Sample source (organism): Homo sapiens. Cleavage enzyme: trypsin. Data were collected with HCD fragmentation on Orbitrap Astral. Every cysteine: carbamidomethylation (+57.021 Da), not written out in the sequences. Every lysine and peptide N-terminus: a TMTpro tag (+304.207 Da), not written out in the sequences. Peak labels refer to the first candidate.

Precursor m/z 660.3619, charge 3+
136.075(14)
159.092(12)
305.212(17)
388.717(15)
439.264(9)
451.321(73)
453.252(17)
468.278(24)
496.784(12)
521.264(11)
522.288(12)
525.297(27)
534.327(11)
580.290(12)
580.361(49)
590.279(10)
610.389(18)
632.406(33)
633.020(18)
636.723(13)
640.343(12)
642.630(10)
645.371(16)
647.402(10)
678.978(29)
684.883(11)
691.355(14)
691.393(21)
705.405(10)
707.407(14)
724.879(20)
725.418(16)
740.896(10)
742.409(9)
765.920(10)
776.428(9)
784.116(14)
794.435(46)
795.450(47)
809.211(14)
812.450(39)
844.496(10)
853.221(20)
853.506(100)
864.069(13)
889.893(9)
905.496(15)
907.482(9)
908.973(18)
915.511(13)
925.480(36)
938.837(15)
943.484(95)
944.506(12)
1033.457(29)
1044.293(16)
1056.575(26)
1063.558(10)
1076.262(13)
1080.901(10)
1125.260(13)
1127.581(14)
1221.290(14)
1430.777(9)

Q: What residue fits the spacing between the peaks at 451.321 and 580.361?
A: Taking the difference yields 129.040, in agreement with glutamate (E), residue mass 129.043.

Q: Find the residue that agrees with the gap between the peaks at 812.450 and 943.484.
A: Delta = 131.034; match: methionine (M) (residue mass 131.040).

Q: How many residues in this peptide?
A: Residue count: 12.

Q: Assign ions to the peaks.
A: b6 943.484, y1 451.321, y2 580.361, y4 795.450, b5-18 794.435, b5 812.450, b6-18 925.480, b2 525.297, b7 1056.575, b1 468.278, y3-17 691.393, a3 610.389, whole tag 305.212, y5-18^2+ 453.252, b4 725.418, y5-18 905.496, b4-18 707.407, immonium Y 136.075

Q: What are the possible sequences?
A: YGISSMIQSQEK (99%)